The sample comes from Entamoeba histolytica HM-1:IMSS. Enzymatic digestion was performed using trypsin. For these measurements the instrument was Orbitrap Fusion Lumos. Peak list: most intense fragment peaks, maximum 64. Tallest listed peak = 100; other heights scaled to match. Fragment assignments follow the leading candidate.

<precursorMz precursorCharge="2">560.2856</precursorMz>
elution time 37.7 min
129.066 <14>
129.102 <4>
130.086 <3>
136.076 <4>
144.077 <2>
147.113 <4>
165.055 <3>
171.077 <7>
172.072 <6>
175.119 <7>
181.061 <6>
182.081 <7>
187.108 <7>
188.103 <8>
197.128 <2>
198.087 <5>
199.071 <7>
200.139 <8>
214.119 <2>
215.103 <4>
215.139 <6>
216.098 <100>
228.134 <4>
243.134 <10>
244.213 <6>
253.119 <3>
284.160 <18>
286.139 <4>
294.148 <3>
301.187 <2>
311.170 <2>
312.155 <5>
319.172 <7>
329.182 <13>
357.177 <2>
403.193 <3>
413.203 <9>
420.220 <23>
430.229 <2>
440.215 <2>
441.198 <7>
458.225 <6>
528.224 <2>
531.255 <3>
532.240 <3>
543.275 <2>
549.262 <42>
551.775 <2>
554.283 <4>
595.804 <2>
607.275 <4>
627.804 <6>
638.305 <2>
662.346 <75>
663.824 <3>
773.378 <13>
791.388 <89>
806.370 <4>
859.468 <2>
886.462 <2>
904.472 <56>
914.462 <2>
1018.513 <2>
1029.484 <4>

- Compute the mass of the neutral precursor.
  The m/z less the proton mass (1.00728), all multiplied by 2, is 1118.557 Da.

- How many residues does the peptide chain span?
  10 amino acid residues.

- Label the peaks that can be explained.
  y1 = 175.119, y3 = 319.172, y4 = 420.220, y5 = 549.262, y6 = 662.346, y7 = 791.388, y8 = 904.472, y9 = 1018.513, b2 = 216.098, b3 = 329.182, b4 = 458.225, y4-NH3 = 403.193, y5-H2O = 531.255, y5-NH3 = 532.240, y7-H2O = 773.378, y8-H2O = 886.462, b2-H2O = 198.087, b2-NH3 = 199.071, b3-H2O = 311.170, b3-NH3 = 312.155, b4-H2O = 440.215, b4-NH3 = 441.198, b5-NH3 = 554.283, a2 = 188.103, a3 = 301.187, a4 = 430.229, precursor-NH3^2 = 551.775, internal-NI-CO = 200.139, internal-IE-CO = 215.139, internal-NI = 228.134, internal-IE = 243.134, internal-NIE = 357.177

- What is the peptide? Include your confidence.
  TNIEIETGSR (confidence 99%)